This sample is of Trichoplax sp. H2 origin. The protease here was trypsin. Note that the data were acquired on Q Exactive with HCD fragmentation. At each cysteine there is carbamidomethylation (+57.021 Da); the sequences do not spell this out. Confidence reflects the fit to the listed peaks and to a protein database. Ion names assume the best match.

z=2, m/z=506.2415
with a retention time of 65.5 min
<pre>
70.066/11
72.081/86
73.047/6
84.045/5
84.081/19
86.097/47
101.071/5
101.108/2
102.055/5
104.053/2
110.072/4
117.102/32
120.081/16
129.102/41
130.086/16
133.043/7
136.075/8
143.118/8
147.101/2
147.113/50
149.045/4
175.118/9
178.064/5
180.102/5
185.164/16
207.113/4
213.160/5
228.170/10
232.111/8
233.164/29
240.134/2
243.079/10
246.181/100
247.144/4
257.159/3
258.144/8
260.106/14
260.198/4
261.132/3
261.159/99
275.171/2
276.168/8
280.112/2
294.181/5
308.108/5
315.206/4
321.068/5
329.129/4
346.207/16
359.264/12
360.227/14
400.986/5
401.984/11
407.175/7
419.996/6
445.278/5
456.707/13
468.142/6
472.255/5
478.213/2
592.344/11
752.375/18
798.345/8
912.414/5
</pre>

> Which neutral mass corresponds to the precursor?
In daltons, 1010.468, from (m/z − 1.00728) × 2.

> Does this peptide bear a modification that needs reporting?
Nope.

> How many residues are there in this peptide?
8 residues in total.

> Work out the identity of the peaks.
- y1 +K, 147.113
- y2 +Q, 275.171
- y3 +A, 346.207
- y4 +V, 445.278
- y5 +F, 592.344
- y6 +C, 752.375
- y7 +C, 912.414
- y7^2, 456.707
- b2 +VC, 260.106
- y1-H2O, 129.102
- y1-NH3, 130.086
- y2-H2O, 257.159
- y2-NH3, 258.144
- a2, 232.111
- internal CFV, 407.175
- internal CFVA, 478.213
- V immonium, 72.081
- Q-NH3 immonium, 84.045
- K-NH3 immonium, 84.081
- Q immonium, 101.071
- K immonium, 101.108
- F immonium, 120.081
- C(cam) immonium, 133.043

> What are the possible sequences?
  VCCFVAQK	0.99

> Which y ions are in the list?
y1, y2, y3, y4, y5, y6 and y7.